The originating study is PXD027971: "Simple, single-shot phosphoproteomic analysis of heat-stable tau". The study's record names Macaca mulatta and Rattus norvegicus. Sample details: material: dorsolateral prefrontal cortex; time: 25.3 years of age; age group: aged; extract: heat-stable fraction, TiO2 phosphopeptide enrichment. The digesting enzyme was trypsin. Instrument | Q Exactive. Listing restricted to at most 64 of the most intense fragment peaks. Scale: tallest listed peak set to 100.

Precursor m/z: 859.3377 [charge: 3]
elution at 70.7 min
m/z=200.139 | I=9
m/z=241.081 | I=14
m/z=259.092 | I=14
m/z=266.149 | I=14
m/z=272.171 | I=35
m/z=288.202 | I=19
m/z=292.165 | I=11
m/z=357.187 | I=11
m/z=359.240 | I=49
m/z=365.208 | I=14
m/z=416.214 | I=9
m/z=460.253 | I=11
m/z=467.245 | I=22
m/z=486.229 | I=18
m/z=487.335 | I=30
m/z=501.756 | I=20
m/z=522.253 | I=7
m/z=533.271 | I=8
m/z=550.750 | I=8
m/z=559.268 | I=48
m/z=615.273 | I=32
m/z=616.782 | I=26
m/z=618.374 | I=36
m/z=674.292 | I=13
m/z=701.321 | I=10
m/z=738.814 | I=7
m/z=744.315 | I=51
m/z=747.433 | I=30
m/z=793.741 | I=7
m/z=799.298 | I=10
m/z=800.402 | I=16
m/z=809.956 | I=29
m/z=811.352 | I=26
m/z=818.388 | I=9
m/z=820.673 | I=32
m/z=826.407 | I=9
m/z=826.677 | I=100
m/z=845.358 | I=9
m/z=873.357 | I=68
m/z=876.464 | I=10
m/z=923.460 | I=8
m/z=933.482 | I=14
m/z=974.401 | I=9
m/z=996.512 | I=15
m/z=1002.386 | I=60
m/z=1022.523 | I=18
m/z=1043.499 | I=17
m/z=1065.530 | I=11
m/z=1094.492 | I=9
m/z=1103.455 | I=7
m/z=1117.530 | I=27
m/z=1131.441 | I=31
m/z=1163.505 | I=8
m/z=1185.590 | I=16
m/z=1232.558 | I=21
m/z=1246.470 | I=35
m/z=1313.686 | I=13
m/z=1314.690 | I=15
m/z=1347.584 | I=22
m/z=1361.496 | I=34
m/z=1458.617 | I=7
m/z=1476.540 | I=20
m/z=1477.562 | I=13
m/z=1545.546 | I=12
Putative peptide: RAEEEEEEEDDDS[Phospho]GEEMKALR
Est. probability: 99%
Also possible: n/a
PTMs: phosphorylation on S13; Elemental formula: C97H155N28O50PS; Monoisotopic mass: 2574.9905 Da; Mass error: +0.3 ppm; Explained intensity: 61%; Bond coverage: 14 of 20; Precursor neutral mass: 2574.991 Da
Matched peaks:
p-H3PO4+++: 826.677
b7: 873.357
b6: 744.315
y3: 359.240
y10-H3PO4++: 559.268
y5: 618.374
b10: 1246.470
b11: 1361.496
b5: 615.273
b9: 1131.441
y4: 487.335
y10-H3PO4: 1117.530
y11-H3PO4++: 616.782
y12-H3PO4: 1347.584
y8++: 467.245
y11-H3PO4: 1232.558
y9-H3PO4++: 501.756
y2: 288.202
b4: 486.229
y6-H2O++: 365.208
y8: 933.482
int EE-H2O: 241.081
int EE: 259.092
y12-H3PO4++: 674.292
b13-H3PO4: 1545.546
b3: 357.187
y7: 876.464
int KA: 200.139
a7: 845.358
y13-H3PO4++: 738.814